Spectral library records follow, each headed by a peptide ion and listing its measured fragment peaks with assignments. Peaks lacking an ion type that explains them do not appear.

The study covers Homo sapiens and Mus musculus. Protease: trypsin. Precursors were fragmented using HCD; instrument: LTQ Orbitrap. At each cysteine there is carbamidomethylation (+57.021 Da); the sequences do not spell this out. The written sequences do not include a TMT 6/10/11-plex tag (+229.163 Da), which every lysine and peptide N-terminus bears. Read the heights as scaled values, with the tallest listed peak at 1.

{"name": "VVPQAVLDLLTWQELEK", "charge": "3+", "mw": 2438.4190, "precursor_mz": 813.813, "mz_array": [159.091,201.123,226.118,229.118,230.170,301.243,328.186,329.238,376.275,428.307,505.317,618.401,653.417,696.460,724.454,747.443,823.522,875.502,1051.632,1061.582,1162.625,1164.717,1165.720], "intensity_array": [0.36,0.09,0.12,0.09,1.00,0.09,0.09,0.27,0.90,0.68,0.41,0.31,0.40,0.08,0.90,0.35,0.31,0.21,0.46,0.14,0.10,0.09,0.10], "annotation": ["Imm-W","internal LD-CO","internal PQ","internal LD","tag ion","a1","internal VLD","b1","y1","b2","y2","y3","b4","a5","b5","y4","b6","y5","b8","y6","y7","b9","b9 iso1"]}
Posterior probability: 99%

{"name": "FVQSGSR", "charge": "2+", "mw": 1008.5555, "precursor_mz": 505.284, "mz_array": [112.087,120.081,158.092,175.119,228.134,230.170,245.124,302.146,319.172,349.244,377.239,389.178,406.204,448.312,476.307,496.279,517.236,534.263,576.370,604.365,633.331,663.402,691.397,748.418], "intensity_array": [0.12,0.10,0.43,0.68,0.15,1.00,0.19,0.13,0.09,0.27,0.74,0.17,0.17,0.14,0.74,0.21,0.16,0.18,0.11,0.58,0.39,0.08,0.24,0.27], "annotation": ["Imm-R-NH3","Imm-F","y1-NH3","y1","internal VQ","tag ion","y2-NH3","y3-NH3","y3","a1","b1","y4-NH3","y4","a2","b2","p-H2O(2+)","y5-NH3","y5","a3","b3","y6","a4","b4","b5"]}
Posterior probability: 95%

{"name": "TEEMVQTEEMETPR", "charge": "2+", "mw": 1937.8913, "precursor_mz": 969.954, "mz_array": [158.092,175.118,213.086,230.170,231.097,255.144,259.092,272.171,303.223,331.217,360.140,373.219,390.132,432.266,460.260,561.308,589.303,633.300,692.347,720.343,762.343,791.416,819.411,891.387,947.469,992.434,1048.516,1120.491,1177.560,1219.559,1306.595,1350.600,1479.642,1608.682], "intensity_array": [0.10,0.44,0.11,0.67,0.17,0.56,0.24,0.44,0.16,0.23,0.16,0.37,0.11,0.20,0.44,0.34,1.00,0.28,0.23,1.00,0.20,0.15,0.75,0.10,0.49,0.14,0.13,0.14,0.15,0.15,0.30,0.18,0.15,0.15], "annotation": ["y1-NH3","y1","internal TE-H2O","tag ion","internal TE","y2-NH3","internal EE","y2","a1","b1","internal TEE","y3","internal EEM","a2","b2","a3","b3","y5","a4","b4","y6","a5","b5","y7","b6","y8","b7","y9","b8","y10","b9","y11","y12","y13"]}
Posterior probability: 99%

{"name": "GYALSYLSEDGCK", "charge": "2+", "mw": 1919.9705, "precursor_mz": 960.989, "mz_array": [136.075,230.170,259.196,287.191,376.275,422.259,450.254,493.296,521.291,536.306,593.327,606.380,634.375,693.411,703.395,708.353,721.407,837.394,856.475,866.459,884.469,924.427,969.558,997.553,1037.511,1084.586,1200.575,1287.605,1328.653,1400.688], "intensity_array": [0.08,1.00,0.11,0.36,0.25,0.40,0.62,0.26,0.80,0.11,0.69,0.17,0.46,0.11,0.19,0.17,0.50,0.09,0.18,0.16,0.27,0.26,0.05,0.16,0.14,0.06,0.09,0.14,0.14,0.05], "annotation": ["Imm-Y","tag ion","a1","b1","y1","a2","b2","a3","b3","y2","y3","a4","b4","a5","b5-H2O","y4","b5","y5","a6","b6-H2O","b6","y6","a7","b7","y7","b8","y8","y9","b10","y10"]}
Posterior probability: 99%